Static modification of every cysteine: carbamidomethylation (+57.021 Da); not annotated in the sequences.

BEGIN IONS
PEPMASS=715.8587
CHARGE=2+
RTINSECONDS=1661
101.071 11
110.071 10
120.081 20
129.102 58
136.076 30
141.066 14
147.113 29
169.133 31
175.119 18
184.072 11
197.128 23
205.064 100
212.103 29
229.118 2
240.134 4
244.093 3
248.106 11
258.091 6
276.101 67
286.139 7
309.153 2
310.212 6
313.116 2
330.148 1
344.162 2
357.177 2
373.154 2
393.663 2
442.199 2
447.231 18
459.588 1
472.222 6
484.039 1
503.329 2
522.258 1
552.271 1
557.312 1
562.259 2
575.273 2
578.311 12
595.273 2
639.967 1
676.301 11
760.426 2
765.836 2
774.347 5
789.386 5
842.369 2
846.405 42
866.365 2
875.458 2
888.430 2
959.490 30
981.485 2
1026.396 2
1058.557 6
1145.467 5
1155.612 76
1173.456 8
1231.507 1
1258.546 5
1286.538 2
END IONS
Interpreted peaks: 141.066 -> b2-CH4SO; 169.133 -> internal-PV-CO; 175.119 -> y1; 197.128 -> internal-PV; 205.064 -> b2; 212.103 -> b3-CH4SO; 248.106 -> a3; 258.091 -> b3-H2O; 276.101 -> b3; 309.153 -> b4-CH4SO; 310.212 -> internal-PVI; 373.154 -> b4; 447.231 -> y5; 472.222 -> b5; 562.259 -> y6; 578.311 -> y12++; 676.301 -> y7; 789.386 -> y8; 846.405 -> y9; 959.490 -> y10; 1058.557 -> y11; 1155.612 -> y12
Candidate peptides:
1) M(+15.99)GAPVIGINDSGGAR (confident, 99%)
Modified residues: oxidation on M1
Formula: C58H99N19O21S
Monoisotopic mass: 1429.6984 Da
Precursor mass error: +3.1 ppm
Intensity explained: 67%
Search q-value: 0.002
Measured neutral mass: 1429.703 Da
Order not shown by the fragments: M1-G2, S11-A14

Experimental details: The protease used was trypsin. The experiment used Q Exactive HF as its mass spectrometer.